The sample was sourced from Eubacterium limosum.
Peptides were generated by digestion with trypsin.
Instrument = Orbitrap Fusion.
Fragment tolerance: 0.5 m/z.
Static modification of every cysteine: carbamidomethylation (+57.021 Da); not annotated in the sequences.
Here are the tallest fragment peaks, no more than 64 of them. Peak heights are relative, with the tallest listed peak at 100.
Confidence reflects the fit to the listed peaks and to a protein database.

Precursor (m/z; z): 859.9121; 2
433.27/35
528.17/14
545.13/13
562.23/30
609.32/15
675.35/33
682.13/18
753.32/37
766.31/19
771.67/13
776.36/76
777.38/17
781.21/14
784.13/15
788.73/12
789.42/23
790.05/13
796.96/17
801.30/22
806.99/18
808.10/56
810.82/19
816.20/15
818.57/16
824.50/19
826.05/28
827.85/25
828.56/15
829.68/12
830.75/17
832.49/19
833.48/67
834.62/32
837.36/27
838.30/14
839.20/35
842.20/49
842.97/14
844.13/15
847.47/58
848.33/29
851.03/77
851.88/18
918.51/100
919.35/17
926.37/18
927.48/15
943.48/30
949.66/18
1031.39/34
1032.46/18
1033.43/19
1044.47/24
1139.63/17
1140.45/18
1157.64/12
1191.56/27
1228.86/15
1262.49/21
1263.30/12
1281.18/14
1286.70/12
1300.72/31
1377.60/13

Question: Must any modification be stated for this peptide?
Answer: The answer is no.

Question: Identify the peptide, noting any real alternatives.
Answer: VNQDACLAATIENSGR
Assignment confidence: almost certain, 99%

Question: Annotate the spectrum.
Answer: 433.27: y4+ | 528.17: b5+ | 562.23: y5+ | 675.35: y6+ | 753.32: y14++ | 776.36: y7+ | 777.38: y7+ M+1 | 801.30: b7+ | 847.47: y8+ | 848.33: y8+ M+1 | 851.03: precursor-H2O++ | 918.51: y9+ | 919.35: y9+ M+1 | 926.37: b9-NH3+ | 943.48: b9+ | 1031.39: y10+ | 1032.46: y10+ M+1 | 1044.47: b10+ | 1139.63: b11-H2O+ | 1140.45: b11-NH3+ | 1157.64: b11+ | 1191.56: y11+ | 1262.49: y12+ | 1263.30: y12+ M+1 | 1286.70: b12+ | 1377.60: y13+